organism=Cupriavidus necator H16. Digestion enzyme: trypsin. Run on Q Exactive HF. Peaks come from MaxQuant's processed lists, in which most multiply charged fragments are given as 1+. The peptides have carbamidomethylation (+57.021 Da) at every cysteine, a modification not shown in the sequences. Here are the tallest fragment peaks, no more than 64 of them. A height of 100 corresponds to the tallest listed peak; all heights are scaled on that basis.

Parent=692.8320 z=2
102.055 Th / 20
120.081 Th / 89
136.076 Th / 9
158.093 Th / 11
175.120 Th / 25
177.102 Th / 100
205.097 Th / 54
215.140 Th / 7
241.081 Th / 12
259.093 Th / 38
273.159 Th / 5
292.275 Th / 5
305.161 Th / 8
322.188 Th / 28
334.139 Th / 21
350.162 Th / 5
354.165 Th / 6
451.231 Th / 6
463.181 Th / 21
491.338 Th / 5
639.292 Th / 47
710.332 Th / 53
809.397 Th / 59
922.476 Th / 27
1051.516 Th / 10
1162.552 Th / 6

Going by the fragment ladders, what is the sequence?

Since the precursor at m/z 692.8320 has charge 2+, its neutral mass is 1383.649 Da.

y series, C-terminal residue first, counted from water plus a proton (19.018):
y1 175.120: +156.102 = R
y2 322.188: +147.068 = F
y3 451.231: +129.043 = E
y5 639.292: +188.061 = possibly G + M, or S + T (order not shown)
y6 710.332: +71.040 = A
y7 809.397: +99.065 = V
y8 922.476: +113.079 = L/I
y9 1051.516: +129.040 = E
Subtracting the last y ion from MH+: 333.14 = possibly F + W (order not shown)

b-ion ladder, read starting at the N-terminus, from a single proton (1.007):
b2 205.097: +204.090 = possibly F + G (order not shown)
b3 334.139: +129.042 = E
b4 463.181: +129.042 = E

That gives [204.090 Da]EELVA[188.061 Da]EFR; these steps do not settle the rest. Mass does not tell L from I, so L stands for either.

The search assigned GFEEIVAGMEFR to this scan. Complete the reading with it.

The gap of 204.090 is GF, calculated 204.090.
The gap of 188.061 is GM, calculated 188.062.
Total: 1383.649 Da calculated, 1383.649 Da from the precursor.

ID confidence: high
Ions assigned: 102.055 imm. E, 120.081 imm. F, 158.093 y(1)-NH3+, 175.120 y(1)+, 177.102 a(2)+, 205.097 b(2)+, 241.081 internal EE-H2O, 259.093 internal EE, 305.161 y(2)-NH3+, 322.188 y(2)+, 334.139 b(3)+, 451.231 y(3)+, 463.181 b(4)+, 639.292 y(5)+, 710.332 y(6)+, 809.397 y(7)+, 922.476 y(8)+, 1051.516 y(9)+, 1162.552 y(10)-H2O+